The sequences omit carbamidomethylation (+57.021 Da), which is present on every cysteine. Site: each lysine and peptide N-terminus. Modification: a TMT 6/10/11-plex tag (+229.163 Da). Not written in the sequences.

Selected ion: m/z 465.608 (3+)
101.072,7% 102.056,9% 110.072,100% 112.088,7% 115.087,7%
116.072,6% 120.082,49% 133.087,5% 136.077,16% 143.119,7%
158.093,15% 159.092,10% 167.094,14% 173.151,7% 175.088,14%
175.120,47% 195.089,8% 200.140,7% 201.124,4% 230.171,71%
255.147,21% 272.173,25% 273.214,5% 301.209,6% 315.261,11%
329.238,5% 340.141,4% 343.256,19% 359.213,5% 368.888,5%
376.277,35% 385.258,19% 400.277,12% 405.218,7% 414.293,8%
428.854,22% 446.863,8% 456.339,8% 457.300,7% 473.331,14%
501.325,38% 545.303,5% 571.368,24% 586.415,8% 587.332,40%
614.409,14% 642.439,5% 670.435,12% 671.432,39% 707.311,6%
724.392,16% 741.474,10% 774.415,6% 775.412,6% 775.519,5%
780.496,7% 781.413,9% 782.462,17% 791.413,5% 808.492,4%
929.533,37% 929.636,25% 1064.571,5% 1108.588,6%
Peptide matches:
* LGTIGHW[Oxidation]LPR	highly likely, 90%
Modifications: oxidation on W7
Calculated mass: 1393.8033 Da
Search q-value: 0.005
Source protein: DUF3318 domain-containing protein (H16_A2822, Q0K7X1)
Species: Cupriavidus necator
Annotation: imm(H) (110.072), imm(R-NH3) (112.088), y1-NH3+ (158.093), imm(W) (159.092), int(GH-CO) (167.094), y1+ (175.120), int(GH) (195.089), cleaved tag (230.171), y2-NH3+ (255.147), y2+ (272.173), a1+ (315.261), int(HW[Oxidation]) (340.141), b1+ (343.256), y3+ (385.258), b2+ (400.277), a3+ (473.331), b3+ (501.325), a4+ (586.415), y4+ (587.332), b4+ (614.409), b5+ (671.432), y5+ (724.392), a6+ (780.496), y6+ (781.413), b6+ (808.492)

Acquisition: Taxonomy: Cupriavidus necator H16. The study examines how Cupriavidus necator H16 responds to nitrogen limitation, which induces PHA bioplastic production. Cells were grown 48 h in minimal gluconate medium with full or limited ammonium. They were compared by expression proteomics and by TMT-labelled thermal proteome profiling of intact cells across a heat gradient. The sample: strain: H16; material: cells. The peptides result from digestion with trypsin. What were the spectra measured on? Q Exactive. Fragment m/z values are singly charged equivalents where a charge could be assigned, and as recorded otherwise.